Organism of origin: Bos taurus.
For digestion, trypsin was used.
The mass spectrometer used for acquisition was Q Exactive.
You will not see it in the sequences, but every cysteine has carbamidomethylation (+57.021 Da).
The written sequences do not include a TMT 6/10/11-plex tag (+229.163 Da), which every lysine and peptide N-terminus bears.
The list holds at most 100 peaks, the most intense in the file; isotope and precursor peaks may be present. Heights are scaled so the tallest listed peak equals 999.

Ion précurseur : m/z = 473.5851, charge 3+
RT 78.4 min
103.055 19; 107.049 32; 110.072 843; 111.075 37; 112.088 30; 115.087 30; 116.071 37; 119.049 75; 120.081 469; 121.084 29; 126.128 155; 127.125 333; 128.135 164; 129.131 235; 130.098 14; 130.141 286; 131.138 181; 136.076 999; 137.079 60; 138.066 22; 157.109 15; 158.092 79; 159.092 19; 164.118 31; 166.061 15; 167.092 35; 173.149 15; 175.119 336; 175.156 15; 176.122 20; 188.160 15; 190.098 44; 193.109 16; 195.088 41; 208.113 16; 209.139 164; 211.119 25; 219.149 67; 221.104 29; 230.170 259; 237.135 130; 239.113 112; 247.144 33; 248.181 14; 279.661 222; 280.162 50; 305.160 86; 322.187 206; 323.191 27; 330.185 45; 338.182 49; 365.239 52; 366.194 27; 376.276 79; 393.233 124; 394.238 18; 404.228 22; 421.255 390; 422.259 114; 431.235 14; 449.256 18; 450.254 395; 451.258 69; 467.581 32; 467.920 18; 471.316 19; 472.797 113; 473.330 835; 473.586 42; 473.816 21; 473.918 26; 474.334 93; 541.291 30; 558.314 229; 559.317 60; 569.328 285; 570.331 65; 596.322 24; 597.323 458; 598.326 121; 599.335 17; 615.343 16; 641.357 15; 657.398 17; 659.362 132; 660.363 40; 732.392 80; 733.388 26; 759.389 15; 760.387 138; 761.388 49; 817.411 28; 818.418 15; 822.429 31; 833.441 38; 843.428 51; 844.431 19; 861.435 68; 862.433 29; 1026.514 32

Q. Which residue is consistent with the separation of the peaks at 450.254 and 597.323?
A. Difference 147.069, in line with phenylalanine (F) (residue mass 147.068).

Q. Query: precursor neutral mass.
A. The m/z less the proton mass (1.00728), all multiplied by 3, is 1417.733 Da.

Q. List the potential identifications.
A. YGFYTHVFR (confidence 0.99)

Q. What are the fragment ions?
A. 175.119 [y1] | 322.187 [y2] | 421.255 [y3] | 558.314 [y4] | 279.661 [y4(2+)] | 659.362 [y5] | 330.185 [y5(2+)] | 822.429 [y6] | 1026.514 [y8] | 393.233 [b1] | 450.254 [b2] | 597.323 [b3] | 760.387 [b4] | 861.435 [b5] | 157.109 [y1-H2O] | 158.092 [y1-NH3] | 305.160 [y2-NH3] | 404.228 [y3-NH3] | 541.291 [y4-NH3] | 641.357 [y5-H2O] | 843.428 [b5-H2O] | 365.239 [a1] | 569.328 [a3] | 732.392 [a4] | 833.441 [a5] | 467.581 [parent-H2O(3+)] | 473.586 [parent(3+)] | 209.139 [internal-HV-CO] | 211.119 [internal-TH-CO] | 219.149 [internal-VF-CO] | 221.104 [internal-TH-H2O] | 237.135 [internal-HV] | 239.113 [internal-TH] | 247.144 [internal-VF] | 338.182 [internal-THV] | 110.072 [imm. H] | 112.088 [imm. R-NH3] | 120.081 [imm. F] | 136.076 [imm. Y] | 230.170 [cleaved tag] | 126.128 [tag reporter] | 127.125 [tag reporter] | 128.135 [tag reporter] | 129.131 [tag reporter] | 130.141 [tag reporter] | 131.138 [tag reporter] | 111.075 [imm. H iso1] | 121.084 [imm. F iso1] | 137.079 [imm. Y iso1] | 176.122 [y1 iso1] | 280.162 [y4(2+) iso1] | 323.191 [y2 iso1] | 394.238 [b1 iso1] | 422.259 [y3 iso1] | 451.258 [b2 iso1] | 467.920 [parent-H2O(3+) iso1] | 473.918 [parent(3+) iso1] | 559.317 [y4 iso1] | 570.331 [a3 iso1] | 598.326 [b3 iso1] | 660.363 [y5 iso1] | 761.388 [b4 iso1] | 844.431 [b5-H2O iso1] | 862.433 [b5 iso1]

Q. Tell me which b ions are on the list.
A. b1, b2, b3, b4 and b5.

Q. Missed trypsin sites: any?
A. Missed cleavages: none.

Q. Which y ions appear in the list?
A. y1, y2, y3, y4, y5, y6 and y8.